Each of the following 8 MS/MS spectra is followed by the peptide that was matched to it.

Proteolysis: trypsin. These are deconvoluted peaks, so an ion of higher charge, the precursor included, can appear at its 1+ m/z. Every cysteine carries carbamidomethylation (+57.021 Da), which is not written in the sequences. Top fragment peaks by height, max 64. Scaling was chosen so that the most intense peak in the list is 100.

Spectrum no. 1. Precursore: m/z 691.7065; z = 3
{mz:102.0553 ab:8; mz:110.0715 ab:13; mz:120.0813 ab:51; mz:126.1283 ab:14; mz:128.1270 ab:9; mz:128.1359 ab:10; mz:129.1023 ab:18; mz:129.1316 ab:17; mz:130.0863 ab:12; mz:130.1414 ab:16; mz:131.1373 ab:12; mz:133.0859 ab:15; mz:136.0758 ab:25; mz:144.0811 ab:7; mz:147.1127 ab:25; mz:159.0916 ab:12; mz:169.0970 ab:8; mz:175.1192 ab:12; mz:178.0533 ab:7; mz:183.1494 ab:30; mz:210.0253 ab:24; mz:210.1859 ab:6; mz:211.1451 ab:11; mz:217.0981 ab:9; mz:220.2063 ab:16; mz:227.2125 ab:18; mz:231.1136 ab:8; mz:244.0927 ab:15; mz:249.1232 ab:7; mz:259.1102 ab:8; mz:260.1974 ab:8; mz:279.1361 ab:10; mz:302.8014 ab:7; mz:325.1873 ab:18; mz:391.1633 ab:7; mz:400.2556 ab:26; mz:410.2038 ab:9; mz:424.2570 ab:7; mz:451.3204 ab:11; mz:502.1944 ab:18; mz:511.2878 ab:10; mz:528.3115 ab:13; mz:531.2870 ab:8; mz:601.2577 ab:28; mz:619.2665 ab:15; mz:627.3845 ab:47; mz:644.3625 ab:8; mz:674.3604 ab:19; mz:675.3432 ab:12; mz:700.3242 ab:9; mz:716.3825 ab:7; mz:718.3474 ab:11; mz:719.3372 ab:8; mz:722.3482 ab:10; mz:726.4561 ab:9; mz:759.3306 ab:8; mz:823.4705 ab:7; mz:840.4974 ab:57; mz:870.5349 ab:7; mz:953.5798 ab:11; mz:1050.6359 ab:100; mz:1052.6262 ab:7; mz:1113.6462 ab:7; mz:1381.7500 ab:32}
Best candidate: EFDQVVFSAPLNVVQGPVK (99%)
Peaks accounted for:
ion	m/z
y10+	1050.6359
y8+	840.4974
imm. F	120.0813
y6+	627.3845
int. PL-CO	183.1494
b5-H2O+	601.2577
y4+	400.2556
y1+	147.1127
int. PLN	325.1873
y1-H2O+	129.1023
b4-H2O+	502.1944
b5+	619.2665
int. DQ	244.0927
y5+	528.3115
y1-NH3+	130.0863
b6+	718.3474
y9+	953.5798
int. PL	211.1451
y5-NH3+	511.2878
b6-H2O+	700.3242
y7+	726.4561
int. AP	169.0970
a1+	102.0553
b2-H2O+	259.1102
int. PLNV	424.2570
a2+	249.1232
int. FDQ	391.1633
y8-NH3+	823.4705

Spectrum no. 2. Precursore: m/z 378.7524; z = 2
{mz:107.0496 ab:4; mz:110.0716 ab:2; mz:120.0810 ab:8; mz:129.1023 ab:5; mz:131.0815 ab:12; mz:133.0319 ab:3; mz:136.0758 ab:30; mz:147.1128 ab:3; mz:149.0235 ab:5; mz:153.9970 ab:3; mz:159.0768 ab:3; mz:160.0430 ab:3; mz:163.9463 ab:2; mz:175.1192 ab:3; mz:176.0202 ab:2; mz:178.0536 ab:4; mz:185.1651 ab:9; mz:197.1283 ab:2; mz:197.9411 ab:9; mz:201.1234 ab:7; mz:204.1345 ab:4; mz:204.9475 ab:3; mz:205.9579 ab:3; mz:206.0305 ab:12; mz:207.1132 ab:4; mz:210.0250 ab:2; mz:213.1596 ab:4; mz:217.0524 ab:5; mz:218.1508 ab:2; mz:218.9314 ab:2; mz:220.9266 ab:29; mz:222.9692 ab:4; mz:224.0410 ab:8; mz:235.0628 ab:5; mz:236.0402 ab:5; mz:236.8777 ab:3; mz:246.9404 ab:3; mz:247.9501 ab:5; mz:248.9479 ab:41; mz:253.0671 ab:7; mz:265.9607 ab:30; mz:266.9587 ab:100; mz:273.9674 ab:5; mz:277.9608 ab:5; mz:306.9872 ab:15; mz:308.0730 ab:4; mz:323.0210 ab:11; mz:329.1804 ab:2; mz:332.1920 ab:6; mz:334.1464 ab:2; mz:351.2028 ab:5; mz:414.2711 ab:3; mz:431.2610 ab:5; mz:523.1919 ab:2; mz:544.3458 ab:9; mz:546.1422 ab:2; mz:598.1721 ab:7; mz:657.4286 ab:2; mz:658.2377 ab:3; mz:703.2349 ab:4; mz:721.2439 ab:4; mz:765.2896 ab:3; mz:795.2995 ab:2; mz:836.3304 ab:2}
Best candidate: VLLVGAGK (90%)
Peaks accounted for:
ion	m/z
a2+	185.1651
y6+	544.3458
y4+	332.1920
y1-H2O+	129.1023
y5+	431.2610
y2+	204.1345
b2+	213.1596
y1+	147.1128
y7+	657.4286

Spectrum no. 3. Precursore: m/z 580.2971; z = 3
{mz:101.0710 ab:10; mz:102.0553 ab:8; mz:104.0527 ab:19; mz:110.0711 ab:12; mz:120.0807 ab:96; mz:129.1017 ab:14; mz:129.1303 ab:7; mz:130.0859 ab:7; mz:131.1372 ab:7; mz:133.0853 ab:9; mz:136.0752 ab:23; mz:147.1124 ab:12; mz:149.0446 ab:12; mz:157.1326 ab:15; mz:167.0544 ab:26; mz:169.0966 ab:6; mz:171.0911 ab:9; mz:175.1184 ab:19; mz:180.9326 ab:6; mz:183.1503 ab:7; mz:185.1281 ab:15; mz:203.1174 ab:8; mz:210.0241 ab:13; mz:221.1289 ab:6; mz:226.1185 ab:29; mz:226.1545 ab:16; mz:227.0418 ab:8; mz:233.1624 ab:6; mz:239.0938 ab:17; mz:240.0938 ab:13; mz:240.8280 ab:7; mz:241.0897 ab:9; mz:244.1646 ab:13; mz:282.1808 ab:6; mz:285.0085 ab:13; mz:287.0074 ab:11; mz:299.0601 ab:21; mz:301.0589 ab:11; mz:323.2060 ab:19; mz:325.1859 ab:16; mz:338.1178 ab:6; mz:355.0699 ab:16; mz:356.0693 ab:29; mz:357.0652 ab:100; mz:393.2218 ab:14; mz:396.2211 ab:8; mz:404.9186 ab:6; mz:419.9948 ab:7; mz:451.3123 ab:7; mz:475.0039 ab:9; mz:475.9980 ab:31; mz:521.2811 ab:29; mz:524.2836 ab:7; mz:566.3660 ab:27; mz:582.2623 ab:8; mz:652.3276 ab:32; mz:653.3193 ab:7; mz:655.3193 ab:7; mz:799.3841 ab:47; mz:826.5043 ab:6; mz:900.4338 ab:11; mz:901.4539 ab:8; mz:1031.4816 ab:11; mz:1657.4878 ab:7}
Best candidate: LAPQVAQMTFMQFAR (99%)
Peaks accounted for:
ion	m/z
imm. F	120.0807
y6+	799.3841
y5+	652.3276
y4+	521.2811
y1+	175.1184
imm. M	104.0527
int. PQV	325.1859
a2+	157.1326
b2+	185.1281
y3+	393.2218
y8+	1031.4816
y7+	900.4338
imm. Q	101.0710
int. APQV	396.2211
int. PQVAQ	524.2836
int. PQVAQM	655.3193
b3+	282.1808

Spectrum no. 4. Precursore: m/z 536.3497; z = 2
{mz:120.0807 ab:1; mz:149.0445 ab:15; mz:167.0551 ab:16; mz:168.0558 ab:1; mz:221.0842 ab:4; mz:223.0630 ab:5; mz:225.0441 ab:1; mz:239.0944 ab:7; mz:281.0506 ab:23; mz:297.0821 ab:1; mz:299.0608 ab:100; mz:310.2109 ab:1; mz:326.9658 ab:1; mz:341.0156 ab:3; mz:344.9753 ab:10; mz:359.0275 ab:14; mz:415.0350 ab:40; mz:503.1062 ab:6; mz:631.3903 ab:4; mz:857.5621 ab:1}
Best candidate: LTLLPFLVR (90%)
Peaks accounted for:
ion	m/z
y5+	631.3903
y7+	857.5621
imm. F	120.0807
b3-H2O+	310.2109

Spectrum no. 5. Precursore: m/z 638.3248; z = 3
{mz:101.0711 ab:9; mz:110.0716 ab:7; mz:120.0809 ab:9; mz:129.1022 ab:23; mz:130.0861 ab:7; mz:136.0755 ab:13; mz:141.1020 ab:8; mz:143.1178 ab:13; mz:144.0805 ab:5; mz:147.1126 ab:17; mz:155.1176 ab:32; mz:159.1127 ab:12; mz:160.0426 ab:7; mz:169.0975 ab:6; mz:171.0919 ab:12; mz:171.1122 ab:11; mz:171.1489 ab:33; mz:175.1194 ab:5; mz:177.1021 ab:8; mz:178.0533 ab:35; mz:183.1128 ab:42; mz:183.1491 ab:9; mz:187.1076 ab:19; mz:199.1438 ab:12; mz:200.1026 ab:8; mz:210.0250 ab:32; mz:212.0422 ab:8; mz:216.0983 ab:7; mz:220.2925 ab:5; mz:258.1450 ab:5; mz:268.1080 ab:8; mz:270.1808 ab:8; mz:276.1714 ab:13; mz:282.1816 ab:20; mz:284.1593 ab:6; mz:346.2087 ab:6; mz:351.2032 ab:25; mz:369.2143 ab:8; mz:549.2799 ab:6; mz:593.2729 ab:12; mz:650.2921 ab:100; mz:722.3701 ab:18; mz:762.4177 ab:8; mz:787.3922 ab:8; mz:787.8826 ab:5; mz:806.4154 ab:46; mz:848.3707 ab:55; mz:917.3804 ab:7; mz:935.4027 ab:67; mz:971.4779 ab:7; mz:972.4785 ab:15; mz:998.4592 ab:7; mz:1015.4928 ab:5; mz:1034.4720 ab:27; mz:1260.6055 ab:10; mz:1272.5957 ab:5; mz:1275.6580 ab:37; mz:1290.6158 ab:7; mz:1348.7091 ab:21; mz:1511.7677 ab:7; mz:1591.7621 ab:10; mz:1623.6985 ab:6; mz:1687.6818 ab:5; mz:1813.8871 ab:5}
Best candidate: VSQSYPSSQKVPDSLYK (90%)
Peaks accounted for:
ion	m/z
y1-H2O+	129.1022
y12+	1348.7091
b2+	187.1076
y6+	722.3701
y1+	147.1126
imm. Y	136.0755
a2+	159.1127
imm. Q	101.0711
y13+	1511.7677
y1-NH3+	130.0861
b2-H2O+	169.0975
y16+	1813.8871

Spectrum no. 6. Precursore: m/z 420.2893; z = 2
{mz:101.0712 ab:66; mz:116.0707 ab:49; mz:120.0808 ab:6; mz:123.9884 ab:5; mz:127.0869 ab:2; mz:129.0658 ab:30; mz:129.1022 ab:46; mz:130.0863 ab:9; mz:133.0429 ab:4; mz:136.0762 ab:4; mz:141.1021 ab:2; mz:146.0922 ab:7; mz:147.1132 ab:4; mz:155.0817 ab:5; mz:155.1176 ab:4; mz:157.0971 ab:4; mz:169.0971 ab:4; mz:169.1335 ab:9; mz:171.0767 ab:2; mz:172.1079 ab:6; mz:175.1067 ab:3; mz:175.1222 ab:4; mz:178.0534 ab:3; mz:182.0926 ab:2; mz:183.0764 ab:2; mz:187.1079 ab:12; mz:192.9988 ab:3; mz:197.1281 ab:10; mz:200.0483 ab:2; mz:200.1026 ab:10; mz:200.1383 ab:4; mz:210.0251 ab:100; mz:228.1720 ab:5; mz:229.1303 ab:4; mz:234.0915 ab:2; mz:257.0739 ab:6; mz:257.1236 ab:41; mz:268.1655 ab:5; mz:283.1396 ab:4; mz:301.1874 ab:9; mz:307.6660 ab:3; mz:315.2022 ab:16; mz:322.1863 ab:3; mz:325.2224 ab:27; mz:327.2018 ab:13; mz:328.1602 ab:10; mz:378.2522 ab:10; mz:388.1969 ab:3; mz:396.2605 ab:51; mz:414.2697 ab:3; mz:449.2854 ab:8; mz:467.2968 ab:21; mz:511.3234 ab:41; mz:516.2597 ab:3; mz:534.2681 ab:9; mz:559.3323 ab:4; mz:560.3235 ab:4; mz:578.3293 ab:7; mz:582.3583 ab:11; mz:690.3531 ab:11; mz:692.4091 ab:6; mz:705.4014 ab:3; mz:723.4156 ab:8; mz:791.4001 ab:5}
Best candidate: KVIVVPGK (85%)
Peaks accounted for:
ion	m/z
y1-H2O+	129.1022
y2-NH3+	187.1079
y3+	301.1874
y1-NH3+	130.0863
b2+	228.1720
y1+	147.1132

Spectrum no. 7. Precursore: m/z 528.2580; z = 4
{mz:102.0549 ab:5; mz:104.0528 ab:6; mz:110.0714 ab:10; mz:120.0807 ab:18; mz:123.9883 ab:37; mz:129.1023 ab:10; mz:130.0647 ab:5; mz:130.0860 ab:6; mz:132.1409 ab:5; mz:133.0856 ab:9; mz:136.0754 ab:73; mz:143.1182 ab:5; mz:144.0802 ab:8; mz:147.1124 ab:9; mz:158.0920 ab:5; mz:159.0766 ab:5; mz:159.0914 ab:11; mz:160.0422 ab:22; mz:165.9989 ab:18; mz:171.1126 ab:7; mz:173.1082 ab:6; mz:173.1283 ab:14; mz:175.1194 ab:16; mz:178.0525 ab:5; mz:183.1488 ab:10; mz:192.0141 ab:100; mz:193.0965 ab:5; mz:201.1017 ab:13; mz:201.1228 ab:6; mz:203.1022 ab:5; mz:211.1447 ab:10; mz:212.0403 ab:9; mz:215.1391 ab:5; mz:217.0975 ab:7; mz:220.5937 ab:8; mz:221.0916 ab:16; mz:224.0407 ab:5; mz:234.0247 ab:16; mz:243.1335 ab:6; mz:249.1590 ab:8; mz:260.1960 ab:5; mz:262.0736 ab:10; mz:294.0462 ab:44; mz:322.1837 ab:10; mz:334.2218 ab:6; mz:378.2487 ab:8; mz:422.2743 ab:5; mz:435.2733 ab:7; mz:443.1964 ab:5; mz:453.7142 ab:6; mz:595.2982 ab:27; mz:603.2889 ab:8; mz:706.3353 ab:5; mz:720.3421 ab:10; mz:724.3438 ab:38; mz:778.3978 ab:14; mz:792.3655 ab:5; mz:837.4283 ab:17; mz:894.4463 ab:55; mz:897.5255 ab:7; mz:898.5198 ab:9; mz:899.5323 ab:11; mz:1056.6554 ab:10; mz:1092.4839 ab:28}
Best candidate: NAPHTAAELLGEWSHAYSR (90%)
Peaks accounted for:
ion	m/z
imm. Y	136.0754
y9+	1092.4839
y1+	175.1194
imm. W	159.0914
y6+	720.3421
imm. H	110.0714
y10++	603.2889
y7++	453.7142
imm. E	102.0549
a2+	158.0920
b8+	792.3655

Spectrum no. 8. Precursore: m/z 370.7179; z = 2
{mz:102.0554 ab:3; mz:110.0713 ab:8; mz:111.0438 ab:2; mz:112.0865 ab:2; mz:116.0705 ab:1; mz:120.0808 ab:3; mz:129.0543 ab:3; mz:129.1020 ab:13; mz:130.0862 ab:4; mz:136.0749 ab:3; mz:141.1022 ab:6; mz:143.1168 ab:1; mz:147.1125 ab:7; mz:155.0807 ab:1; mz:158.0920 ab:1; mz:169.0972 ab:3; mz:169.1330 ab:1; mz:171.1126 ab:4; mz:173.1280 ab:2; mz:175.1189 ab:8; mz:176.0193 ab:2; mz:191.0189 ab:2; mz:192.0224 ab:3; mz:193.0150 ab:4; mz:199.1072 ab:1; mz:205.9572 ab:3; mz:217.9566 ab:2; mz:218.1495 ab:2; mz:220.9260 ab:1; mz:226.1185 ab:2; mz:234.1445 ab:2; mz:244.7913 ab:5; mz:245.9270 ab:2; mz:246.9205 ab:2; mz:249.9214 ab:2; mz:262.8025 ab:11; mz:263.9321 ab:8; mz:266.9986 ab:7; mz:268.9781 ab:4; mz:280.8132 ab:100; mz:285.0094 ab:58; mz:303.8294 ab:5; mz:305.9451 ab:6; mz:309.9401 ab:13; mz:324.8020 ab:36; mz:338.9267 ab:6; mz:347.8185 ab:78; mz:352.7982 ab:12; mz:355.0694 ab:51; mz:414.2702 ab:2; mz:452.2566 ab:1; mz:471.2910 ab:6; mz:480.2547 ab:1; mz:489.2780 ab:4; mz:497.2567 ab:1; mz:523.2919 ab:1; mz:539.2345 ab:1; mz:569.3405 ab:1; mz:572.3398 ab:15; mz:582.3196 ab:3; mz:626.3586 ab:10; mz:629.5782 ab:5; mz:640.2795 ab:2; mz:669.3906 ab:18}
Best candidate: APTGPVAK (90%)
Peaks accounted for:
ion	m/z
y7+	669.3906
y6+	572.3398
y1-H2O+	129.1020
y1+	147.1125
y5+	471.2910
a2+	141.1022
y1-NH3+	130.0862
b2+	169.0972
y2+	218.1495
y4+	414.2702
b6+	523.2919